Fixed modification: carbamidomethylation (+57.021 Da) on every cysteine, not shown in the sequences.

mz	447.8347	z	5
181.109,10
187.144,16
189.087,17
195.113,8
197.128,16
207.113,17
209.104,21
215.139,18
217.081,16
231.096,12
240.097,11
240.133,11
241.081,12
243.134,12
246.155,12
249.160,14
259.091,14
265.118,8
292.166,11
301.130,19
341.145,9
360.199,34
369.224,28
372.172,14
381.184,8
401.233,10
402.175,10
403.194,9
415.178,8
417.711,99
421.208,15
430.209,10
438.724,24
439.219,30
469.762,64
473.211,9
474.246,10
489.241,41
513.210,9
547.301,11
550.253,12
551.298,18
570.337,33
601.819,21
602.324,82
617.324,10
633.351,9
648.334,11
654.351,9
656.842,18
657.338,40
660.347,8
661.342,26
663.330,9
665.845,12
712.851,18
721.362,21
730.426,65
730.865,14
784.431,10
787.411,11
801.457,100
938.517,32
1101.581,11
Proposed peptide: LYKEELEQTYHAKLENAR
Conf.: 99%
Modified residues: none; Molecular formula: C99H155N27O32; Share of listed intensity explained: 61%; Bonds covered: 11 of 17; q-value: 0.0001; From protein: Lamin-B1 (LMNB1, P20700); Protein positions: 259-276; Species: Homo sapiens; Observed mass: 2234.137 Da; Residues whose order the peaks leave open: L1-E5, L6-E7, A17-R18
Peak assignments: internal-HA-CO = 181.109; internal-HA = 209.104; internal-EL-CO = 215.139; internal-EE-CO = 231.096; internal-EE-H2O = 241.081; internal-EL = 243.134; y2 = 246.155; a2 = 249.160; internal-EE = 259.091; internal-TY = 265.118; internal-YK = 292.166; internal-YH = 301.130; y3 = 360.199; y7++ = 401.233; internal-TYH = 402.175; internal-YKE-H2O = 403.194; internal-YKE = 421.208; y8++ = 469.762; internal-TYHA = 473.211; y4 = 489.241; internal-YKEE = 550.253; y9++ = 551.298; y10++ = 601.819; y5 = 602.324; y11-H2O++ = 656.842; y11-NH3++ = 657.338; b5 = 663.330; y11++ = 665.845; y12-H2O++ = 721.362; y6 = 730.426; y7-NH3 = 784.431; y7 = 801.457; y8 = 938.517; y9 = 1101.581

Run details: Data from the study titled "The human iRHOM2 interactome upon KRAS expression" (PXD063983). The biological material was derived from Homo sapiens. The protein sample was treated with trypsin for digestion. Fragmentation was carried out by HCD, with Q Exactive as the instrument.